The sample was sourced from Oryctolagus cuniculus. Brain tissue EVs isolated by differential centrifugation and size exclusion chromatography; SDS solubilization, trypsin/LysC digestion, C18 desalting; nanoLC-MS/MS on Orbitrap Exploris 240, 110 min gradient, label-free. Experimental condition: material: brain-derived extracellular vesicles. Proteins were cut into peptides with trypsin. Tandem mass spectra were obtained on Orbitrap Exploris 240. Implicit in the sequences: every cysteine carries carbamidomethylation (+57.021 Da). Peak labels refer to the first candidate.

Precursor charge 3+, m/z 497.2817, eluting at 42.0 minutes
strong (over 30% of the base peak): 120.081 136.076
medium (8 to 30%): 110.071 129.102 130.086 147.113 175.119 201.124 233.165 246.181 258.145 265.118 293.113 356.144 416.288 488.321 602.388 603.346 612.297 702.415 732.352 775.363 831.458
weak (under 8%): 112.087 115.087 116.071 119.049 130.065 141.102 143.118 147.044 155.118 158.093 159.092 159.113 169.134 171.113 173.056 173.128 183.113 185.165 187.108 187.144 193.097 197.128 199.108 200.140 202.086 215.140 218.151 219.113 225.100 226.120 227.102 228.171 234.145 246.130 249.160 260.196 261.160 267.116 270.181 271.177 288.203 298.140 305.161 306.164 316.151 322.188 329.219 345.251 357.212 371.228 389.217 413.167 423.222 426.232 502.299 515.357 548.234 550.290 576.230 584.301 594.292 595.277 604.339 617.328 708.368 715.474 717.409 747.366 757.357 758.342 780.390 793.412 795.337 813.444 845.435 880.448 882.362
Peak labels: 147.113 -> y1+ +K | 246.181 -> y2+ +V | 345.251 -> y3+ +V | 173.128 -> y3++ | 416.288 -> y4+ +A | 515.357 -> y5+ +V | 602.388 -> y6+ +S | 715.474 -> y7+ +L | 200.140 -> b2+ +KA | 426.232 -> b4+ +PE | 612.297 -> b6+ +EG | 775.363 -> b7+ +Y | 129.102 -> y1-H2O+ | 130.086 -> y1-NH3+ | 228.171 -> y2-H2O+ | 183.113 -> b2-NH3+ | 594.292 -> b6-H2O+ | 595.277 -> b6-NH3+ | 298.140 -> b6-NH3++ | 757.357 -> b7-H2O+ | 758.342 -> b7-NH3+ | 584.301 -> a6+ | 747.366 -> a7+ | 258.145 -> internal SVA | 270.181 -> internal VAV | 356.144 -> internal PEE | 357.212 -> internal SVAV | 371.228 -> internal LSVA | 413.167 -> internal PEEG | 576.230 -> internal PEEGY | 136.076 -> imm Y
First choice: KAPEEGYLSVAVVK - 99%
Mods: none
Chemical formula: C68H112N16O21
Calculated monoisotopic mass: 1488.8188 Da
Precursor error: +3.0 ppm
Matched intensity: 45%
Backbone bonds with an ion: 10 of 13
Probably co-isolated: YEVDTVLR (2+), giving 175.119 -> y1+ | 288.203 -> y2+ | 293.113 -> b2+ | 488.321 -> y4+ | 603.346 -> y5+ | 702.415 -> y6+ | 831.458 -> y7+